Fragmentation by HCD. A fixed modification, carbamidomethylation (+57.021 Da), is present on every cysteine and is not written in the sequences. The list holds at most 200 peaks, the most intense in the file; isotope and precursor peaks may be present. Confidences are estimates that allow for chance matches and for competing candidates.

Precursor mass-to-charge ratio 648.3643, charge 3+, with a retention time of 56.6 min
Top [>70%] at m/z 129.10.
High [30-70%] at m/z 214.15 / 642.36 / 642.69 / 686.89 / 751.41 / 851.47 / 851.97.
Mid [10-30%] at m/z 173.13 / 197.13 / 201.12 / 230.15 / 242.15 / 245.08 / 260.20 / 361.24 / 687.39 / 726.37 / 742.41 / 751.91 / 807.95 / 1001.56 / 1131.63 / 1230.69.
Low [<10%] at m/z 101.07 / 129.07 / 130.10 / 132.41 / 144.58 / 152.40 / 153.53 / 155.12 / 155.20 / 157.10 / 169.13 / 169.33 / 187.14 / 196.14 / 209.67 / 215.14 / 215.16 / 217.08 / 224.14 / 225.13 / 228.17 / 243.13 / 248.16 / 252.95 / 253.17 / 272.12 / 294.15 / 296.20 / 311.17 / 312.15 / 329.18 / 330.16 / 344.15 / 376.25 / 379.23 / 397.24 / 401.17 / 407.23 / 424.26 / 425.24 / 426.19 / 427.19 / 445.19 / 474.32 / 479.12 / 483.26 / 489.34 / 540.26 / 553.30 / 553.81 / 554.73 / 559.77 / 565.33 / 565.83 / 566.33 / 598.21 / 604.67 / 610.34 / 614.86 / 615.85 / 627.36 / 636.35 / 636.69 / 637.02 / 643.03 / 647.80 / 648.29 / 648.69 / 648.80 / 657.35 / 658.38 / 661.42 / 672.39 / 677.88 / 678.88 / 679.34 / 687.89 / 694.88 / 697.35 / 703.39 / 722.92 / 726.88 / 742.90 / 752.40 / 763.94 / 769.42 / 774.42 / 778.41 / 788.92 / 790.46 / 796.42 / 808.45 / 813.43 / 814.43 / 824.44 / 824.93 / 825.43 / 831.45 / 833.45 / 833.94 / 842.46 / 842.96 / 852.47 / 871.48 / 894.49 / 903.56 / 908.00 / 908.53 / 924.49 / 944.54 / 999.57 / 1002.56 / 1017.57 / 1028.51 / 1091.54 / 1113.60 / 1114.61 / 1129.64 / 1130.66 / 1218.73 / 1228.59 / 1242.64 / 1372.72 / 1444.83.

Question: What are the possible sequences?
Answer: QISLEGSVKGIQNDLTKL
How sure: secure

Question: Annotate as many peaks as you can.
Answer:
851.47	y16++
851.97	y16++ M+1
214.15	a2
642.36	parent-H2O+++
642.69	parent-H2O+++ M+1
686.89	y13++
751.41	y14++
197.13	int(LT-H2O)
260.20	y2
1001.56	y9
687.39	y13++ M+1
751.91	y14++ M+1
173.13	int(IS-CO)
242.15	b2
230.15	int(TK)
361.24	y3
201.12	int(IS)
726.37	b14-H2O++
807.95	y15++
742.41	y14-H2O++
808.45	y15++ M+1
852.47	y16++ M+2
1129.64	y10
1002.56	y9 M+1
312.15	b3-NH3
643.03	parent-H2O+++ M+2
796.42	b8-H2O
831.45	y7
224.14	b2-H2O
565.33	y10++
833.45	b16-H2O++
215.14	int(LT)
697.35	b7-H2O
243.13	int(LE)
330.16	int(SLE)
425.24	b4-NH3
614.86	y11++
187.14	int(LT-CO)
474.32	y4
703.39	y6
908.00	y17++
726.88	b14-H2O++ M+1
842.96	y16-NH3++
677.88	b13++
225.13	b2-NH3
424.26	b4-H2O
101.07	a1
311.17	b3-H2O
553.30	b5-H2O
814.43	b8
407.23	y7-H2O++
329.18	b3
833.94	b16-H2O++ M+1
842.46	b16++
658.38	y12++
565.83	y10++ M+1
215.16	a2 M+1
687.89	y13++ M+2
924.49	b9-H2O
813.43	y7-H2O
566.33	y10++ M+2
944.54	y8
228.17	int(VK)